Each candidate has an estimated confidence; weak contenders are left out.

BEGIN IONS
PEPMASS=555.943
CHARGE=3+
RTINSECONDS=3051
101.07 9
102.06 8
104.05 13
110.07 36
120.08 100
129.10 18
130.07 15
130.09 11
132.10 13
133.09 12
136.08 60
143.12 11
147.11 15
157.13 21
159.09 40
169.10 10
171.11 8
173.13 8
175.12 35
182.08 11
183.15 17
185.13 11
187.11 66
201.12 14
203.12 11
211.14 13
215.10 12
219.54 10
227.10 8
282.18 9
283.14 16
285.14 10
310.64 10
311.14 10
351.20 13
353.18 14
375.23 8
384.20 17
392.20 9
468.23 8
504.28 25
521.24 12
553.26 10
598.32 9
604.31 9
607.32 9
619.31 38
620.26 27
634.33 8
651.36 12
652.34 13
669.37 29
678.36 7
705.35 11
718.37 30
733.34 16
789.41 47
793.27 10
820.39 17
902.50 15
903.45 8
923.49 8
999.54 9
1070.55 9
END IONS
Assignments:
* 147.11 = y(1) +K
* 392.20 = y(3) +NM
* 521.24 = y(4) +E
* 634.33 = y(5) +I
* 705.35 = y(6) +A
* 353.18 = y(6)^2
* 820.39 = y(7) +D
* 620.26 = b(5)
* 310.64 = b(5)^2
* 733.34 = b(6) +I
* 129.10 = y(1)-H2O
* 130.09 = y(1)-NH3
* 203.12 = a(2)
* 102.06 = imm E
* 104.05 = imm M
* 110.07 = imm H
Suggested sequence: MVHHDIIDAIENMK [99%]
Modified residues: none
Elemental formula: C71H116N20O22S2
Bond coverage: 8 of 13
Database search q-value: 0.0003
Observed mass: 1664.807 Da
Order not shown by the fragments: M1-D5, N12-M13
Likely co-fragmented peptide: QWVALAPLAVDESLR, charge 3, m/z 556.64; its peaks: y(1) 175.12, y(3) 375.23, y(4) 504.28, y(5) 619.31, b(6) 669.37, y(6) 718.37, y(7) 789.41, y(8) 902.50, y(9) 999.54

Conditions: Proteins were subjected to digestion with trypsin. The mass spectrometer was Q Exactive.